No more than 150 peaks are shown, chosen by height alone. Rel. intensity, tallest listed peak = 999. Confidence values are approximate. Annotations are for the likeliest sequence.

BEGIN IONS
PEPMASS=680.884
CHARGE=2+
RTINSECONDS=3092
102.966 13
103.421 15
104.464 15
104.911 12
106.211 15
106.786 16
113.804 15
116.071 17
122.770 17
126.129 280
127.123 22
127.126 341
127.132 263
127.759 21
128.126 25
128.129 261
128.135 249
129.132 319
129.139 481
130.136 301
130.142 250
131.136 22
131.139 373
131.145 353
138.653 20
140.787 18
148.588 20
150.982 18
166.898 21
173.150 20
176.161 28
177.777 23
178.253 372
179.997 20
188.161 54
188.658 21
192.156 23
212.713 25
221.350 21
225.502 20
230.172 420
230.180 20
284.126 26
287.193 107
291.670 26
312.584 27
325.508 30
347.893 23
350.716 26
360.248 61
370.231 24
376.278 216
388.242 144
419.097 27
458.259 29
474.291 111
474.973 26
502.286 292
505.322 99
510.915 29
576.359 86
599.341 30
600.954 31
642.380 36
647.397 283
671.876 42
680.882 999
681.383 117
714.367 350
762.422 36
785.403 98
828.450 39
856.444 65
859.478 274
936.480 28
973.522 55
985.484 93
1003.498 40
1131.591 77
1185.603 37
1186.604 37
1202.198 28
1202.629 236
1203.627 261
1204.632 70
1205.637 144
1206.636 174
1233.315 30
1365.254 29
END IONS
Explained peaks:
376.278 → y1 +K[TMT6plex]
505.322 → y2 +E
576.359 → y3 +A
647.397 → y4 +A
762.422 → y5 +D
859.478 → y6 +P
973.522 → y7 +N
287.193 → b1 +[TMT6plex]-G
388.242 → b2 +T
502.286 → b3 +N
599.341 → b4 +P
714.367 → b5 +D
785.403 → b6 +A
856.444 → b7 +A
985.484 → b8 +E
370.231 → b2-H2O
360.248 → a2
474.291 → a3
828.450 → a7
671.876 → prec-H2O++
680.882 → prec++
284.126 → internal PDA
230.172 → intact tag
126.129 → reporter ion
127.123 → reporter ion
127.126 → reporter ion
127.132 → reporter ion
128.126 → reporter ion
128.129 → reporter ion
128.135 → reporter ion
129.132 → reporter ion
129.139 → reporter ion
130.136 → reporter ion
130.142 → reporter ion
131.136 → reporter ion
131.139 → reporter ion
131.145 → reporter ion
681.383 → prec++ isotope
Match: [TMT6plex]-GTNPDAAEK[TMT6plex]
Match confidence: 99%
Formula: C52[13C]8H99N13[15N]2O20; Calculated monoisotopic mass: 1359.7400 Da; Explained intensity: 76%; Bonds covered: 8 of 8; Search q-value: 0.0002; Source protein: UDP-N-acetylmuramoylalanine--D-glutamate ligase (murD, B8FT58); Position in protein: 331-339; Protein's organism: Desulfitobacterium hafniense; Measured neutral mass: 1359.753 Da; Stretches of unproven order: none

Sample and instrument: The specimen is from Desulfitobacterium hafniense DCB-2. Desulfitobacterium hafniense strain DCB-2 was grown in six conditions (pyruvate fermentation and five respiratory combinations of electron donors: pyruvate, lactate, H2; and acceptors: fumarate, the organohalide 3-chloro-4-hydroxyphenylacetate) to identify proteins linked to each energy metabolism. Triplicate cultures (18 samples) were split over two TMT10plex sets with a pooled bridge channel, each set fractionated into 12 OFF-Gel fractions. Recorded for this sample: strain: DCB-2; material: cells; extract: OFF-Gel peptide fraction; fraction: 02. Cleavage enzyme: trypsin. Mass spectrometer: Orbitrap Fusion Lumos. Fragmentation method: HCD.